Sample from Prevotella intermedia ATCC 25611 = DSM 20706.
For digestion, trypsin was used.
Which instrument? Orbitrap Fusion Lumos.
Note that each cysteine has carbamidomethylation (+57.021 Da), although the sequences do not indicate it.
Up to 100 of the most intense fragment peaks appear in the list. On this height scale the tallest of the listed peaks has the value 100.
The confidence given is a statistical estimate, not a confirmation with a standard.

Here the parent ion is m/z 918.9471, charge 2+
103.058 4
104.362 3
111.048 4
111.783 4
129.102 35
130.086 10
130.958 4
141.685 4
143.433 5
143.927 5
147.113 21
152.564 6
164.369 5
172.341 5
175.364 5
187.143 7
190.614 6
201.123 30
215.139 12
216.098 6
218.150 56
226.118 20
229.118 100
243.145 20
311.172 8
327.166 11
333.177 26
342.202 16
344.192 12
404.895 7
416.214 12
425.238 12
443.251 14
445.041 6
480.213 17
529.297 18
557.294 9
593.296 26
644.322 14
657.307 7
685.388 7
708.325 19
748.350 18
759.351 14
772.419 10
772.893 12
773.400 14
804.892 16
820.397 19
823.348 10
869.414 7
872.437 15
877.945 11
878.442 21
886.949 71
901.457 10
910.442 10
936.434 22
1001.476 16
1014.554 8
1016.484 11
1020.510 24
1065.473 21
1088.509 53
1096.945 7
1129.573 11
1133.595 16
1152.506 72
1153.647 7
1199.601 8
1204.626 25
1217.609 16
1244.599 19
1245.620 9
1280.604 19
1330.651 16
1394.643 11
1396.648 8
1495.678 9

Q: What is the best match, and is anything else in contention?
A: VELTNKSELDDLM[Oxidation]DAK
Assignment confidence: 0.99

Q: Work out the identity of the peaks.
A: y1-H2O at 129.102; y1-NH3 at 130.086; y1 at 147.113; internal LT-CO at 187.143; a2 at 201.123; internal LT at 215.139; internal TN at 216.098; y2 at 218.150; b2 at 229.118; internal NK at 243.145; y3 at 333.177; b3 at 342.202; internal TNK at 344.192; y4-CH4SO at 416.214; b4-H2O at 425.238; b4 at 443.251; y4 at 480.213; a5 at 529.297; b5 at 557.294; y5 at 593.296; y6-CH4SO at 644.322; b6 at 685.388; y6 at 708.325; y13++ at 748.350; y7-CH4SO at 759.351; b7 at 772.419; y14-CH4SO++ at 772.893; y14-CH4SO++ iso1 at 773.400; y14++ at 804.892; y7 at 823.348; y15++ at 869.414; y8-CH4SO at 872.437; prec-CH4SO++ at 886.949; b8 at 901.457; prec-NH3++ at 910.442; y8 at 936.434; y9-CH4SO at 1001.476; b9 at 1014.554; y9 at 1065.473; y10-CH4SO at 1088.509; b10 at 1129.573; y10 at 1152.506; b11 at 1244.599; y11 at 1280.604; y12-CH4SO at 1330.651; y12 at 1394.643
Another precursor seems to contribute: TGCDSLAISIGTSHGAYK, 2+, precursor 919.44. Ions: y8 at 820.397; y10 at 1020.510; y11 at 1133.595; y12 at 1204.626